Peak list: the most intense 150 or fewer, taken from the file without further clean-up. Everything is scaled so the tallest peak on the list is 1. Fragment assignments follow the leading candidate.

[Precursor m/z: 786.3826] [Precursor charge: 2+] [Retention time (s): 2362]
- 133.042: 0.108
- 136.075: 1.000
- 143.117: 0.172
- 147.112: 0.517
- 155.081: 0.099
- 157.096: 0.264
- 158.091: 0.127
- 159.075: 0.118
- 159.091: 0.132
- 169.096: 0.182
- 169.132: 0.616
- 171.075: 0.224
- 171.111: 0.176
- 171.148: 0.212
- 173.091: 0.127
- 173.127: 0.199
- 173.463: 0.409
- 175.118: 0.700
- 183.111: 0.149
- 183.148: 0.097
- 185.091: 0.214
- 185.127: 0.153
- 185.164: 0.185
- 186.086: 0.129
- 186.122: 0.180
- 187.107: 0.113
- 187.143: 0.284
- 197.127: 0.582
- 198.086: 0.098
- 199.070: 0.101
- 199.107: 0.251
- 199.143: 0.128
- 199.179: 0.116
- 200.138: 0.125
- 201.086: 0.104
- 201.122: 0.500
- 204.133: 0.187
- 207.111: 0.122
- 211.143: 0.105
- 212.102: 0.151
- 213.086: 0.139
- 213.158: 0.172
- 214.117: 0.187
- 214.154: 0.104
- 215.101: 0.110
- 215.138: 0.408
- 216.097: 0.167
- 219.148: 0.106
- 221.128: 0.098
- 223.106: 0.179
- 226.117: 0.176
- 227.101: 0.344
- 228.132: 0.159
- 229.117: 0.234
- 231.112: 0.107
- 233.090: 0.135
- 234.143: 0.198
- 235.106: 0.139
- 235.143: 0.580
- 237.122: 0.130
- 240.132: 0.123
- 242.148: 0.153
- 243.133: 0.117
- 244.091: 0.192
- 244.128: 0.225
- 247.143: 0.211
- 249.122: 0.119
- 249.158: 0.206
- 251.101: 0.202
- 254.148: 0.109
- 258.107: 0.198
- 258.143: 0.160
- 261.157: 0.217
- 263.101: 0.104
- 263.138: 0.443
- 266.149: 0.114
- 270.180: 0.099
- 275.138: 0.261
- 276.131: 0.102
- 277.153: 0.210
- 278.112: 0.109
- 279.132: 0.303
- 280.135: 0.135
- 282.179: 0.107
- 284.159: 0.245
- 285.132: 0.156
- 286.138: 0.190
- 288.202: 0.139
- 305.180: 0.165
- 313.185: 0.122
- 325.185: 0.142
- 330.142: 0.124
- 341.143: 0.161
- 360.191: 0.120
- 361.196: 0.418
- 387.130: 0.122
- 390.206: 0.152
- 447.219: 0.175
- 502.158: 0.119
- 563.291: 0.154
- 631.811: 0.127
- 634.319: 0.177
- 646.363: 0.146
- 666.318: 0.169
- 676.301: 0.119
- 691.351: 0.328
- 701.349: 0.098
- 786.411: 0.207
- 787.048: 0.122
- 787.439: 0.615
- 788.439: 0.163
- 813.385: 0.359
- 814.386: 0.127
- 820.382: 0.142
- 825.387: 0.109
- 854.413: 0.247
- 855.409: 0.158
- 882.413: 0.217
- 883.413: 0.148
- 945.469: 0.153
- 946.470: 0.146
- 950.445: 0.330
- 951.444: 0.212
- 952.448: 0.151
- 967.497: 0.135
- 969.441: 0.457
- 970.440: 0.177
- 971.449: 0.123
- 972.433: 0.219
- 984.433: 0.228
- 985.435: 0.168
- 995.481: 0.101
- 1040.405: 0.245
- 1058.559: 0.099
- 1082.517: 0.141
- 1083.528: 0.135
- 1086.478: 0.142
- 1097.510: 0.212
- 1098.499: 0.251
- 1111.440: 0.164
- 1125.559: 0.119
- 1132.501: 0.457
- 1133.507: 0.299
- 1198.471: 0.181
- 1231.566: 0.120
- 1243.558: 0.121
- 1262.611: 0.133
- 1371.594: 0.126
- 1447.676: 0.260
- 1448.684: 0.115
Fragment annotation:
- 147.11: y1
- 234.14: y2
- 305.18: y3
- 825.39: y7
- 882.41: y8
- 969.44: y9
- 1132.50: y10
- 1231.57: y11
- 157.10: b2
- 244.13: b3
- 226.12: b3-H2O
- 133.04: imm C(cam)
- 136.08: imm Y
- 883.41: y8+i
- 970.44: y9+i
- 971.45: y9+2i
- 1133.51: y10+i
Best match: GVSPVYSGFNC[Carbamidomethyl]VASK [0.99]
PTMs: carbamidomethylation on C11
Calculated mass: 1570.7450 Da
Error: +3.6 ppm
Intensity explained: 16%
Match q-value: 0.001
Neutral mass: 1570.751 Da

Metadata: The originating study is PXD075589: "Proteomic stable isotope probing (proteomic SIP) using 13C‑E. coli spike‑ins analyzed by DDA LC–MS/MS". The proteins were cleaved with trypsin. Fragmentation was carried out by HCD, with Orbitrap Fusion as the instrument.